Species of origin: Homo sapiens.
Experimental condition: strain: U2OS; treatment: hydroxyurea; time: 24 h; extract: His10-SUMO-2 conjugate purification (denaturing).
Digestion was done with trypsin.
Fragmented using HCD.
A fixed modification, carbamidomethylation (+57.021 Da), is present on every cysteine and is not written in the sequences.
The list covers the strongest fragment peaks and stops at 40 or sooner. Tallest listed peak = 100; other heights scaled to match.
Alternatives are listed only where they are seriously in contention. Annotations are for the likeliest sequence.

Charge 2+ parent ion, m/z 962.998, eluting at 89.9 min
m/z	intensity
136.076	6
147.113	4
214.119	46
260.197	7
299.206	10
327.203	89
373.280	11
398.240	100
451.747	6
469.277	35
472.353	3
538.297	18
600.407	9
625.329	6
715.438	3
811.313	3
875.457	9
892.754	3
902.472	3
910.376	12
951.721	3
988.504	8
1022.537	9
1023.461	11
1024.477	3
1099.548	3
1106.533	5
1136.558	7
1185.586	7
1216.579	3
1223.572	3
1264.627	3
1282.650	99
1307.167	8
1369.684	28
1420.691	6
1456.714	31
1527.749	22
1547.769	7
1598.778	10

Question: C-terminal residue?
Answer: Lysine, K.

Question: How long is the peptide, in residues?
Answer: The peptide is 17 residues long.

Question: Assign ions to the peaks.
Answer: y1 +K at 147.11, y2 +L at 260.20, y3 +L at 373.28, y4 +V at 472.35, y5 +Q at 600.41, y6 +D at 715.44, y7 +C at 875.46, y8 +F at 1022.54, y9 +Y at 1185.59, y10 +P at 1282.65, y11 +S at 1369.68, y12 +S at 1456.71, y13 +A at 1527.75, y14 +A at 1598.78, b2 +[Carbamyl]-AV at 214.12, b3 +L at 327.20, b4 +A at 398.24, b5 +A at 469.28, y10-H2O at 1264.63, b6-H2O at 538.30, b7-H2O at 625.33, a3 at 299.21, internal PYFCDQ at 811.31, immonium Y at 136.08

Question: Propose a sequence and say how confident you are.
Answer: [Carbamyl]-AVLAASSPYFCDQVLLK (99%)

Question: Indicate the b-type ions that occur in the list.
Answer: b2, b3, b4 and b5.

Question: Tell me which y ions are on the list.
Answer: y1, y2, y3, y4, y5, y6, y7, y8, y9, y10, y11, y12, y13 and y14.